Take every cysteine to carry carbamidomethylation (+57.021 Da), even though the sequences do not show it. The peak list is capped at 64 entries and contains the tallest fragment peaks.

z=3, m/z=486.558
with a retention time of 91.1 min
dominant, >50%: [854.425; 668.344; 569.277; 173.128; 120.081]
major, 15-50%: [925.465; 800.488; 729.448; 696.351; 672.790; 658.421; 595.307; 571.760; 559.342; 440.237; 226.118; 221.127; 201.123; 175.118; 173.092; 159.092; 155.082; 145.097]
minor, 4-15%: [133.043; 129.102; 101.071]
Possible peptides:
1) LSDGCAWVEQHR (confident)
PTMs: only the fixed ones; Chemical formula: C61H92N20O20S; Monoisotopic mass: 1456.6517 Da; Backbone bonds with an ion: 9 of 11
Assigned peaks:
- imm. Q, 101.071
- imm. C(cam), 133.043
- imm. W, 159.092
- a2+, 173.128
- y1+, 175.118
- b2+, 201.123
- y3+, 440.237
- y4+, 569.277
- y9++, 571.760
- y5+, 668.344
- y11++, 672.790
- y6+, 854.425
- y7+, 925.465

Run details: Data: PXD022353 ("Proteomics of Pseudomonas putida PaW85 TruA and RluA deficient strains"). The analysed material came from Pseudomonas putida KT2440. Sample conditions: strain: PaW85 (KT2440 isogenic); material: whole cells; genotype: truA deletion; medium: M9 glucose + casamino acids; time: mid-log phase. Digestion protease: trypsin. Tandem mass spectra were obtained on LTQ Orbitrap XL.